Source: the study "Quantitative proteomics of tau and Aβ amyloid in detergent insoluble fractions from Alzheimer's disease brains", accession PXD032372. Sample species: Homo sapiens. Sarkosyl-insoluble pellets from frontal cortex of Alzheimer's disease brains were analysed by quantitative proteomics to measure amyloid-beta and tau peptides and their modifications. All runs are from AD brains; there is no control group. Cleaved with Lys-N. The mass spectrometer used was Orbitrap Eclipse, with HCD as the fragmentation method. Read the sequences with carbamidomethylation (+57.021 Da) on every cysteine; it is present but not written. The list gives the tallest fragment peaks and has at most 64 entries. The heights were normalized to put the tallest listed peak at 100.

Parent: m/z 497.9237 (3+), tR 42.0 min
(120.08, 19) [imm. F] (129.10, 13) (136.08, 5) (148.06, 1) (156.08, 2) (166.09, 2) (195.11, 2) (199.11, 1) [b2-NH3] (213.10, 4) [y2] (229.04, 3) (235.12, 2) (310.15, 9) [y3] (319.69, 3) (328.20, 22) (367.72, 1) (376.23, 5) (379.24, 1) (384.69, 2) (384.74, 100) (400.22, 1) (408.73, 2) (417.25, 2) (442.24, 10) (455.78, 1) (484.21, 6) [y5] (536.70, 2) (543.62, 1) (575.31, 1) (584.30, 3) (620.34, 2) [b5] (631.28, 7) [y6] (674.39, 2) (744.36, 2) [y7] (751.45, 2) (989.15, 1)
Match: KSKEFQLFSSPHG [99%]
Modifications: none
Elemental formula: C68H102N18O20
Cleavages seen: 6 of 12
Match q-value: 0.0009
Stretches of unproven order: K1-F5, H12-G13